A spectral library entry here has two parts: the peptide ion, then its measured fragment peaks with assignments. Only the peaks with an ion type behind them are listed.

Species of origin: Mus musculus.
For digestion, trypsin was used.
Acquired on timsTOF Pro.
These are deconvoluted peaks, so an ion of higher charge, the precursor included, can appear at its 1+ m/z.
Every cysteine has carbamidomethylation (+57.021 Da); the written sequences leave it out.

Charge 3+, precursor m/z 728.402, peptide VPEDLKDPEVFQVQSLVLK
326.167 16 b3
559.381 17 y5
561.786 46 b10++
687.439 157 y6
698.337 13 internal PEDLKD
786.506 184 y7
797.402 61 b7
896.549 21 y8-H2O
914.563 133 y8
995.504 40 a9
1005.484 21 b9-H2O
1023.497 133 b9
1042.567 54 y18++
1061.634 160 y9
1094.566 42 a10
1122.567 46 b10
1386.791 43 y12
1397.691 124 b12
1496.761 77 b13
1743.003 33 y15
1824.933 18 b16
1858.020 30 y16
1987.067 92 y17
2067.090 45 y18-NH3
2084.123 378 y18
2183.190 999 precursor
Chance of being right: 0.99

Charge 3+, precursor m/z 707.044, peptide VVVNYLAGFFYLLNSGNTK
377.179 105 internal VNY
419.223 148 y4
506.256 248 y5
603.275 196 y6-NH3
620.298 999 y6
716.363 141 y13++
733.384 751 y7
759.438 141 b7
816.462 537 b8
846.466 771 y8
963.536 88 b9
1009.529 89 y9
1110.591 96 b10
1273.659 193 b11
Chance of being right: 0.99

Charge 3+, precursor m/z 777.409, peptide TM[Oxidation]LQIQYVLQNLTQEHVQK
249.090 218 b2
490.230 442 b4
504.278 110 internal IQYV
511.296 198 y4
603.318 265 b5
640.340 281 y5
713.367 107 b6-H2O
714.345 105 b6-NH3
718.900 143 y12++
731.375 164 b6
768.395 173 y6
869.445 780 y7
894.437 463 b7
929.505 99 b8-CH4SO
982.528 155 y8
993.508 247 b8
1096.574 438 y9
1224.635 152 y10
1319.704 108 y11-H2O
1337.716 216 y11
1599.839 212 y13
1709.878 285 y14-H2O
1727.904 331 y14
1823.964 164 y15-NH3
1840.990 935 y15
1951.026 176 y16-H2O
1969.047 909 y16
2082.125 999 y17
Chance of being right: 0.99